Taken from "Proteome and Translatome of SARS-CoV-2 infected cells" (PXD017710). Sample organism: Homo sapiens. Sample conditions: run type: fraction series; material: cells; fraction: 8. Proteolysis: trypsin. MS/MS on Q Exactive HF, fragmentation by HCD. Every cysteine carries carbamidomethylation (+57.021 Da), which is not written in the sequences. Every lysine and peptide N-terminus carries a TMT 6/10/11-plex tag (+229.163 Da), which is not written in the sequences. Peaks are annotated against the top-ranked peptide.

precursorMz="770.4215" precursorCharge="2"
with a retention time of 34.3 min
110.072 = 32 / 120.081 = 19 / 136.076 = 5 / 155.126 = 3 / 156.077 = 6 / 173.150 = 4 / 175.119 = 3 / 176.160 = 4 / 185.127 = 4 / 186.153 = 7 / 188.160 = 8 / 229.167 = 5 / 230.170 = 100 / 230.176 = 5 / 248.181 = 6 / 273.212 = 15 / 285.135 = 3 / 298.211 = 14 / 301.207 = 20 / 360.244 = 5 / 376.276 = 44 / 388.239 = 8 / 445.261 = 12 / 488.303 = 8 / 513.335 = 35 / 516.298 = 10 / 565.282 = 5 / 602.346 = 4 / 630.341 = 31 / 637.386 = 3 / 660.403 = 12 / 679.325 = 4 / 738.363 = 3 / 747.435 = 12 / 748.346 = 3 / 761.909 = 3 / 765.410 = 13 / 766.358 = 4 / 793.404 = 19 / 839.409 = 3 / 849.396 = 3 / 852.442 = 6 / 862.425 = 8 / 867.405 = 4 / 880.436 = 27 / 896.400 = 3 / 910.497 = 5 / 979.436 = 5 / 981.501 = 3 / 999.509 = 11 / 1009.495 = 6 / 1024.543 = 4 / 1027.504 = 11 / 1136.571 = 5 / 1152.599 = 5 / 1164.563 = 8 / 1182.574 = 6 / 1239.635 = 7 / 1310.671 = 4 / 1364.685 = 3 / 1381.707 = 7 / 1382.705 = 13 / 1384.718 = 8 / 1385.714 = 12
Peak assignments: imm. H = 110.072 | imm. F = 120.081 | imm. Y = 136.076 | intact tag = 230.170 | a1 = 273.212 | FH internal = 285.135 | b1 = 301.207 | a2 = 360.244 | y1 = 376.276 | b2 = 388.239 | b3 = 445.261 | a4 = 488.303 | y2 = 513.335 | b4 = 516.298 | a5 = 602.346 | b5 = 630.341 | y3 = 660.403 | y4 = 747.435 | precursor-NH3^2+ = 761.909 | a6 = 765.410 | b6 = 793.404 | a7 = 852.442 | b7-H2O = 862.425 | b7 = 880.436 | y5 = 910.497 | a8 = 999.509 | b8-H2O = 1009.495 | y6 = 1024.543 | b8 = 1027.504 | a9 = 1136.571 | y8 = 1152.599 | b9 = 1164.563 | y9 = 1239.635
Suggested sequence: ASGANYSFHK (prob. 99%)
Modified residues: only the fixed ones; Chemical formula: C64[13C]8H108N16[15N]2O19; Calculated monoisotopic mass: 1538.8247 Da; Precursor mass error: +2.4 ppm; Explained intensity: 76%; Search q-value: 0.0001; From protein: Drebrin-like protein (DBNL, Q9UJU6); Position in protein: 135-144; Protein's organism: Homo sapiens